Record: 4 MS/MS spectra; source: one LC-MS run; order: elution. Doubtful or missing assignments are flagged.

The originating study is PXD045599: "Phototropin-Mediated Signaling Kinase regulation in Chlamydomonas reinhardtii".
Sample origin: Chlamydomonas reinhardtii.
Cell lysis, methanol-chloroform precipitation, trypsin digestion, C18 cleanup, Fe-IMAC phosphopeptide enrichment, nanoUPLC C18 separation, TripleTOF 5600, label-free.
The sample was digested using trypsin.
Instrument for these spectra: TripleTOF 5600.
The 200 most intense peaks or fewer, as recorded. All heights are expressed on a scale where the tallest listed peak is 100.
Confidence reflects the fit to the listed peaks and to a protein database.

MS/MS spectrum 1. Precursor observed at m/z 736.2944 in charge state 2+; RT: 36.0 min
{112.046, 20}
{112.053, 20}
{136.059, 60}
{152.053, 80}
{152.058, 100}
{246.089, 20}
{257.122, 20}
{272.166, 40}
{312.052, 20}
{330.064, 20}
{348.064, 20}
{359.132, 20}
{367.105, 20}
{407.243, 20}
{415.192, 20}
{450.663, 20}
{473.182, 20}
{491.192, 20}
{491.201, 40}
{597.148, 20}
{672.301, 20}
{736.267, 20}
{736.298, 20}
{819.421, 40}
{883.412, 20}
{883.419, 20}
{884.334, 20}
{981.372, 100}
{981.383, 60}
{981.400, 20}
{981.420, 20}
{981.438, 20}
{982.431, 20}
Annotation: {"884.334": "y8", "981.383": "y9 +P", "491.201": "y9++", "246.089": "b3 +MGG", "491.192": "b6 +SAS", "883.412": "y9-H3PO4", "473.182": "b6-H2O"}
Peptide call: MGGSASPGGPM[Oxidation]SS[Phospho]PR
Confidence: highly likely
Competing matches: MGGSASPGGPM[Oxidation]S[Phospho]SPR (less likely)
Same sequence; the site is what is uncertain.

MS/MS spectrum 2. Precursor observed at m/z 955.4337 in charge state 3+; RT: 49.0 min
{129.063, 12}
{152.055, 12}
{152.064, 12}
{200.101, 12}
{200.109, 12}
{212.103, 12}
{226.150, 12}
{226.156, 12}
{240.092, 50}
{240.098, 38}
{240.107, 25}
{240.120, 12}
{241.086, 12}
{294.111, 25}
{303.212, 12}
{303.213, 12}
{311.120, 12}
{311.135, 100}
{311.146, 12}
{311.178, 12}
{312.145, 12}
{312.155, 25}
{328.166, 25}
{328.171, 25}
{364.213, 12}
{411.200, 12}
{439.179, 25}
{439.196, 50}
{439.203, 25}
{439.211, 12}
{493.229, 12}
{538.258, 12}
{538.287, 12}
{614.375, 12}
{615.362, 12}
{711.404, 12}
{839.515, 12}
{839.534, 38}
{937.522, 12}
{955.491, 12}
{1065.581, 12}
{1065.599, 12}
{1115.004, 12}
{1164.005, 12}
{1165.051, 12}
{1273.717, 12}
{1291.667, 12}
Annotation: {"303.213": "y2 +RK", "839.515": "y7", "1065.599": "y9 +PE", "1164.005": "y20++", "240.098": "b2 +[Gln->pyro-Glu]-QQ", "311.135": "b3 +A", "439.196": "b4 +Q", "538.258": "b5 +V", "1115.004": "y20-H3PO4++", "294.111": "b3-NH3", "212.103": "a2", "411.200": "a4", "312.155": "internal PVD"}
Peptide call: [Gln->pyro-Glu]-QQAQVTAAEDT[Phospho]AS[Phospho]EPEPEPKPVDRK
Confidence: about even
Competing matches: [Gln->pyro-Glu]-QQAQVT[Phospho]AAEDTAS[Phospho]EPEPEPKPVDRK (less likely); [Gln->pyro-Glu]-QQAQVT[Phospho]AAEDT[Phospho]ASEPEPEPKPVDRK (less likely)
Same sequence; the site is what is uncertain.

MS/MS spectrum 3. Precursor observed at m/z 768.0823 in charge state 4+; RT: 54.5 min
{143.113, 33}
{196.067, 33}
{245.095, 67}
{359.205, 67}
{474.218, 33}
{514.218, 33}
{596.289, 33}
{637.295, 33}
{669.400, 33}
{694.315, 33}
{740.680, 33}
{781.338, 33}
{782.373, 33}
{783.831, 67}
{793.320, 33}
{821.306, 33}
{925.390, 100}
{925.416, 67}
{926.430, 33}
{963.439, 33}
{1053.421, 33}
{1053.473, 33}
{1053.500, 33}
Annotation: {"359.205": "y3 +SPR", "637.295": "y5 +YD", "694.315": "y6 +G", "781.338": "y7 +S", "925.390": "y9 +GS", "1053.473": "y10 +Q", "514.218": "b9-H3PO4++"}
Peptide call: RDDTVM[Oxidation]S[Phospho]HSVFGSSPM[Oxidation]AVQGSSGYDSPR
Confidence: less likely
Competing matches: RDDTVM[Oxidation]SHS[Phospho]VFGSSPM[Oxidation]AVQGSSGYDSPR (less likely); RDDT[Phospho]VM[Oxidation]SHSVFGSSPM[Oxidation]AVQGSSGYDSPR (less likely); RDDTVM[Oxidation]SHSVFGSS[Phospho]PM[Oxidation]AVQGSSGYDSPR (less likely)
Same sequence; the site is what is uncertain.

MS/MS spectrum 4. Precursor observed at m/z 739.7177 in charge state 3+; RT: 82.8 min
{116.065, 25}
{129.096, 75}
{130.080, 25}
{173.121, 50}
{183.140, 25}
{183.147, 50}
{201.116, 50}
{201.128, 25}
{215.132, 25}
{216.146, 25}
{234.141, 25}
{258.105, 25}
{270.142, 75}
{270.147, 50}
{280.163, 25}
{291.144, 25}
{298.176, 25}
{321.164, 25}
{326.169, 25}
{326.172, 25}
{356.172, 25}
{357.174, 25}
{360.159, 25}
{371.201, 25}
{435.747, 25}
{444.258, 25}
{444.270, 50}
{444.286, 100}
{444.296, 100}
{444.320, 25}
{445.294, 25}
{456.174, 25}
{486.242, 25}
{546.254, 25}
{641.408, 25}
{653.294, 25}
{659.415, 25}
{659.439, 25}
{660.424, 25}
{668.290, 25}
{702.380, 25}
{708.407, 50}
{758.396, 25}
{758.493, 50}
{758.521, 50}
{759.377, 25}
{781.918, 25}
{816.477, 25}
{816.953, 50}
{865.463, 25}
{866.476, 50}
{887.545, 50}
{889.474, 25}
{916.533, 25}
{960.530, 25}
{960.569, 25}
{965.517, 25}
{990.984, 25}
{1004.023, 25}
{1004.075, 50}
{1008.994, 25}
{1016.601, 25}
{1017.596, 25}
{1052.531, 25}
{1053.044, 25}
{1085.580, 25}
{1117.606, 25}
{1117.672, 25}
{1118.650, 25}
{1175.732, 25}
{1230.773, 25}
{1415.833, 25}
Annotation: {"234.141": "y2 +SK", "444.286": "y4 +PL", "659.415": "y6 +SK", "444.258": "y8++ +EV", "1117.606": "y10 +TE", "781.918": "y14++", "1008.994": "y18++", "1052.531": "y19++ +S", "641.408": "y6-H2O", "435.747": "y8-NH3++", "270.147": "b3-H2O", "445.294": "y4 isotope"}
Peptide call: ISSTVS[Phospho]FGQLTEEVSKPLSK
Confidence: less likely
Competing matches: ISS[Phospho]TVSFGQLTEEVSKPLSK (less likely); ISST[Phospho]VSFGQLTEEVSKPLSK (less likely); IS[Phospho]STVSFGQLTEEVSKPLSK (less likely)
Same sequence; the site is what is uncertain.